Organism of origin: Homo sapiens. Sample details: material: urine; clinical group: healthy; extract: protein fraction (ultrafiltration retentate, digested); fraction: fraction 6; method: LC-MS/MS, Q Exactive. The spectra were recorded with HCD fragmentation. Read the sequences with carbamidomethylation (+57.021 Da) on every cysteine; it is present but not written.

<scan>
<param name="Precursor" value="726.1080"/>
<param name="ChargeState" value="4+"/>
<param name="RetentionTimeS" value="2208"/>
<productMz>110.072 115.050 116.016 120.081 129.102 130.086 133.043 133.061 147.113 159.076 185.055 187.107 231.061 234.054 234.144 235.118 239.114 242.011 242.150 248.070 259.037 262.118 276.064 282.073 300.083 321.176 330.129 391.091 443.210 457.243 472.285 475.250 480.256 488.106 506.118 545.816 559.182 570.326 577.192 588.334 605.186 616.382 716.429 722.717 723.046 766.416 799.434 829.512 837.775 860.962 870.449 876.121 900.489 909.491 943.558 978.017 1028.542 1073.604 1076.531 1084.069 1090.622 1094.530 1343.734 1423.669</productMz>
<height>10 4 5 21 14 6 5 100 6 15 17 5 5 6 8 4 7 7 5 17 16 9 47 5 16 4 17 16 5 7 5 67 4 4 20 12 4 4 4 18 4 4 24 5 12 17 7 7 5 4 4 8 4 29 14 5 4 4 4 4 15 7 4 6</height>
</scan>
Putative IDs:
#1 DCDDVLQTHPSGTQSGIFNIKLPGSSK - almost certain
Modified residues: only the fixed ones
Formula: C123H197N35O44S
Calculated monoisotopic mass: 2900.3974 Da
Error: +1.9 ppm
Bond coverage: 17 of 26
Protein's organism: Homo sapiens
Precursor neutral mass: 2900.403 Da
Order not fixed by the main ion series: D1-C2, L6-Q7, S11-I17, P23-G24
Fragment assignments: 110.072 is H immonium, 120.081 is F immonium, 129.102 is y1-H2O, 130.086 is y1-NH3, 133.043 is C(cam) immonium, 147.113 is y1, 159.076 is internal GT, 231.061 is internal DD, 234.144 is y2, 235.118 is internal HP, 239.114 is internal TH, 242.150 is internal LQ, 248.070 is a2, 262.118 is internal FN, 276.064 is b2, 321.176 is y3, 330.129 is internal DDV, 391.091 is b3, 443.210 is internal DDVL, 457.243 is y5-H2O, 472.285 is y9++, 475.250 is y5, 480.256 is internal LQTH, 488.106 is b4-H2O, 506.118 is b4, 545.816 is y10++, 570.326 is y6-H2O, 577.192 is a5, 588.334 is y6, 605.186 is b5, 716.429 is y7, 766.416 is y22+++, 799.434 is y23+++, 829.512 is y8, 837.775 is y24+++, 860.962 is y17++, 876.121 is y25+++, 900.489 is y18-H2O++, 909.491 is y18++, 943.558 is y9, 978.017 is y19++, 1028.542 is y20++, 1073.604 is y10-NH3, 1090.622 is y10